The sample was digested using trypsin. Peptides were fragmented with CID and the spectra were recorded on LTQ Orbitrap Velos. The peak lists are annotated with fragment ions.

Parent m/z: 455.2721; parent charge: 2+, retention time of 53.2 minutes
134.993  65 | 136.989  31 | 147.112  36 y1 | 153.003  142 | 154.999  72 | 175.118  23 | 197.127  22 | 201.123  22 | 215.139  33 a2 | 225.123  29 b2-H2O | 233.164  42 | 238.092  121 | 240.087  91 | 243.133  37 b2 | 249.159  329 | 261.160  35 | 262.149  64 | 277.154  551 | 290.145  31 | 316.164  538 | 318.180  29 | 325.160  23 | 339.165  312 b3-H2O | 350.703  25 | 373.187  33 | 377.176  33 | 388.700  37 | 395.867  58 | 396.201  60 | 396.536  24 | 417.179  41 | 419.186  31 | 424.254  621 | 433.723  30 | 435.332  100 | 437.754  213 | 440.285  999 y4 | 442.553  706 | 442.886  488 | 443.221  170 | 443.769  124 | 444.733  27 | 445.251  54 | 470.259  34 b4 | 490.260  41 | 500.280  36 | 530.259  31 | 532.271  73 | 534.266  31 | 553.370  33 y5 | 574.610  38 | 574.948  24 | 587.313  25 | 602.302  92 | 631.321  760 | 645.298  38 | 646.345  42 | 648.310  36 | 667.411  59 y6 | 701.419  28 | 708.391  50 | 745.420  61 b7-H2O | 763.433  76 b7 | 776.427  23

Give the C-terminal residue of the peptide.
Lysine [K].

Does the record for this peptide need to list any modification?
The answer is no.

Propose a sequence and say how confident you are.
ELNLPPVK, probability 95%

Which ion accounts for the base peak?
m/z 440.285 corresponds to y4, i.e. the last 4 residues (PPVK), charge 1+.

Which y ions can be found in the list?
y1, y4, y5 and y6.